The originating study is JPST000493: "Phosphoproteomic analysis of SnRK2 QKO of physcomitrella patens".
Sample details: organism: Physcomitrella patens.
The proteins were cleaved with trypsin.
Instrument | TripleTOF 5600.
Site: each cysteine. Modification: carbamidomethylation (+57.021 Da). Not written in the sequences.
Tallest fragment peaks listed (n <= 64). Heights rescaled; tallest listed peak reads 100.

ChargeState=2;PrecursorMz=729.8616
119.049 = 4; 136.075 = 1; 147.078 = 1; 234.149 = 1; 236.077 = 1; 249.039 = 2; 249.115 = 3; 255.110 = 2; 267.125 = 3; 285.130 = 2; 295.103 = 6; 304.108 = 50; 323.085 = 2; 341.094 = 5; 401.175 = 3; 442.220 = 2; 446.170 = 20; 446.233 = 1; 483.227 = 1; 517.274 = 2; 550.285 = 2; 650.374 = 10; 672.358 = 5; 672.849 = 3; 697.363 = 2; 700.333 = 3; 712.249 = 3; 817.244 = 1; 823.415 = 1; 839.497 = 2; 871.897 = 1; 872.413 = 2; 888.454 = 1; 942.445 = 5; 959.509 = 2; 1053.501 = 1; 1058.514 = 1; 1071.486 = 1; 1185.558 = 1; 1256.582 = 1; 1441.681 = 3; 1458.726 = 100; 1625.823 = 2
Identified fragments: 255.110 (b2-NH3) | 401.175 (b3) | 483.227 (b4-NH3) | 517.274 (y4) | 672.358 (y11++) | 700.333 (b6) | 888.454 (y7) | 942.445 (b8) | 1053.501 (b9-H2O) | 1071.486 (b9) | 1185.558 (b10) | 1458.726 (p)
Potential peptides:
1. DREVAELEENVR [good, 90%]
Modified residues: none | Backbone bonds with an ion: 7 of 11 | Measured neutral mass: 1457.709 Da | Order not fixed by the main ion series: R2-E3, V4-A5, L7-E8, V11-R12